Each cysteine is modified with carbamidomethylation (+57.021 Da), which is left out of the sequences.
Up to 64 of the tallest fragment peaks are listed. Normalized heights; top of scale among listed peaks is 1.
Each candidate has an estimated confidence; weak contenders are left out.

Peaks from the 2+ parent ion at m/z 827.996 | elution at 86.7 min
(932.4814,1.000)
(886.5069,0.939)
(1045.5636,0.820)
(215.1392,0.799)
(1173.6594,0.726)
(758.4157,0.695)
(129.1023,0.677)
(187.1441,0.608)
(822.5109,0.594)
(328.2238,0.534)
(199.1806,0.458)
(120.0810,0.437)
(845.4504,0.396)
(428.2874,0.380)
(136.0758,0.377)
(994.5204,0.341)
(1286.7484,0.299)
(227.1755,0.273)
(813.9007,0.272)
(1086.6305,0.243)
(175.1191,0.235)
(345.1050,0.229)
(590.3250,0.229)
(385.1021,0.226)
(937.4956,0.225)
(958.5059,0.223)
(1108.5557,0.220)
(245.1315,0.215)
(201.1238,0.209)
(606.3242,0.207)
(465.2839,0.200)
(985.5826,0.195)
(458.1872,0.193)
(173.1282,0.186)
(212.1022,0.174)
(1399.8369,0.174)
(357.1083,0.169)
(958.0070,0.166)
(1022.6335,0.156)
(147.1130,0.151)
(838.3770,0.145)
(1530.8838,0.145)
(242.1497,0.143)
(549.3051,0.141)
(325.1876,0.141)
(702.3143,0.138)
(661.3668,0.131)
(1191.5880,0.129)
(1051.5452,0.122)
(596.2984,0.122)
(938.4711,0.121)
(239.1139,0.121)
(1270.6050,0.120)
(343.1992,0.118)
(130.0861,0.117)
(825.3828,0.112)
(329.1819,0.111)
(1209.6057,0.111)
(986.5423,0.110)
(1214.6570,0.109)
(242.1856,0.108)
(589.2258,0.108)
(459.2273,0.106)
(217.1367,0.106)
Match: TIIIQTVPTLM(+15.99)PLAK (prob. 99%)
Molecular formula: C76H135N17O21S | Theoretical neutral mass: 1653.9739 Da | Explained intensity: 33% | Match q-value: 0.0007 | Protein match: Cyclic AMP-dependent transcription factor ATF-6 alpha (ATF6, P18850) | Residues: 202-216 | Measured neutral mass: 1653.977 Da | Residues the ladder does not order: T1-I2, I4-Q5, P8-M11, P12-A14
Annotation: y(1) 147.1130, y(4) 428.2874, y(8) 886.5069, y(9) 985.5826, y(10) 1086.6305, b(2) 215.1392, b(3) 328.2238, y(1)-H2O 129.1023, y(1)-NH3 130.0861, y(2)-NH3 201.1238, y(8)-CH4SO 822.5109, a(2) 187.1441, int(IQT-H2O) 325.1876, int(QTV) 329.1819, int(IQT) 343.1992, int(PTLM(+15.99)) 459.2273

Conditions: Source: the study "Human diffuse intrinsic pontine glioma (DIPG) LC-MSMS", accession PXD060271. Source species: Homo sapiens. Experimental condition: material: cells; extract: anti-Flag immunoprecipitation. The enzyme used for digestion was trypsin. Data were collected with HCD fragmentation on Q Exactive HF.